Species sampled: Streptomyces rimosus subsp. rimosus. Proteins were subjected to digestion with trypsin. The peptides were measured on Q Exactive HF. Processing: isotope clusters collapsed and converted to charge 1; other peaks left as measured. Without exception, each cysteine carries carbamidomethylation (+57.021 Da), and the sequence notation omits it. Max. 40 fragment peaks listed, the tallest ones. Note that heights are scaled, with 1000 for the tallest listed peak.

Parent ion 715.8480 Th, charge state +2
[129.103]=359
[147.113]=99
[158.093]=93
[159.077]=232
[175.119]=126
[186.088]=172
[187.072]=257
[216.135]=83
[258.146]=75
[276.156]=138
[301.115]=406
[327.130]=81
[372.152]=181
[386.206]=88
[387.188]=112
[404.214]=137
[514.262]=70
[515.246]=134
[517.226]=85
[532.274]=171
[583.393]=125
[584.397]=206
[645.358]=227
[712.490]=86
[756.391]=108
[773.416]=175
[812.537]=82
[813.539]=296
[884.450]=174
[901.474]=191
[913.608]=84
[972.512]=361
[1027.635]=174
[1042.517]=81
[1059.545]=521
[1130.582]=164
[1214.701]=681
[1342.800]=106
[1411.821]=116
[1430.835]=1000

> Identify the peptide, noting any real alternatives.
DANASAQQLQQEK - high

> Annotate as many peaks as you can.
m/z 129.103: y1-18
m/z 147.113: y1
m/z 158.093: internal-AN-28
m/z 159.077: a2
m/z 186.088: internal-AN
m/z 187.072: b2
m/z 258.146: y2-18
m/z 276.156: y2
m/z 301.115: b3
m/z 372.152: b4
m/z 386.206: y3-18
m/z 387.188: y3-17
m/z 404.214: y3
m/z 514.262: y4-18
m/z 515.246: y4-17
m/z 532.274: y4
m/z 645.358: y5
m/z 756.391: y6-17
m/z 773.416: y6
m/z 884.450: y7-17
m/z 901.474: y7
m/z 972.512: y8
m/z 1042.517: y9-17
m/z 1059.545: y9
m/z 1130.582: y10

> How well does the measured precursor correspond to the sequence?
The computed m/z is 715.8471; the error is therefore +1.2 ppm.

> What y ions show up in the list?
y1, y2, y3, y4, y5, y6, y7, y8, y9 and y10.

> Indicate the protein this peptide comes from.
Nucleoid-associated protein SRIMR7_18125 (SRIMR7_18125, A0ABY3Z3F3), residues 88 to 100.